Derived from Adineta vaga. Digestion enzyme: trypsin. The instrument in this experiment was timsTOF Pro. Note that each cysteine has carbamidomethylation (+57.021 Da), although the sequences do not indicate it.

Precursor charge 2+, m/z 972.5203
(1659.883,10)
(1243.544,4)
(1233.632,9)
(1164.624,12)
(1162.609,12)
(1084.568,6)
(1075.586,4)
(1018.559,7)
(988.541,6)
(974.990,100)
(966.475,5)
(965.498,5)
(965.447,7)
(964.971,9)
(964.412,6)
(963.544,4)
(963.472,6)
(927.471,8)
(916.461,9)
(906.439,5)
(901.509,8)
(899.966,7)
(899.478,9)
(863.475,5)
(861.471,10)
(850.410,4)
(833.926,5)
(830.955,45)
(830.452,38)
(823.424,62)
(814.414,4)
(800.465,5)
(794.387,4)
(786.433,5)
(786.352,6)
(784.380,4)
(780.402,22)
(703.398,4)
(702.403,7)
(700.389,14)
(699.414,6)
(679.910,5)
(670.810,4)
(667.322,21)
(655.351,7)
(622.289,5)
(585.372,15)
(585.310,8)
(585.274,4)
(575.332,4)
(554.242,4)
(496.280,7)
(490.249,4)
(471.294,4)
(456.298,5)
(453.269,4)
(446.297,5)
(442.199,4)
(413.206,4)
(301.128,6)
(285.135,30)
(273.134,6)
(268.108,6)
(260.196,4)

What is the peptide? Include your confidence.
FHPDGIIFGVGTQESVIK
Estimated probability: 0.99

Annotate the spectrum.
260.20 (y2) | 446.30 (y4) | 575.33 (y5) | 703.40 (y6) | 861.47 (y8) | 1164.62 (y11) | 1659.88 (y16) | 830.45 (y16²⁺) | 285.14 (b2) | 554.24 (b5) | 667.32 (b6) | 780.40 (b7) | 927.47 (b8) | 786.43 (y7-H2O) | 966.48 (b9-H2O) | 784.38 (b15-H2O²⁺) | 833.93 (b16-H2O²⁺) | 899.48 (a8) | 830.96 (y16²⁺ 13C)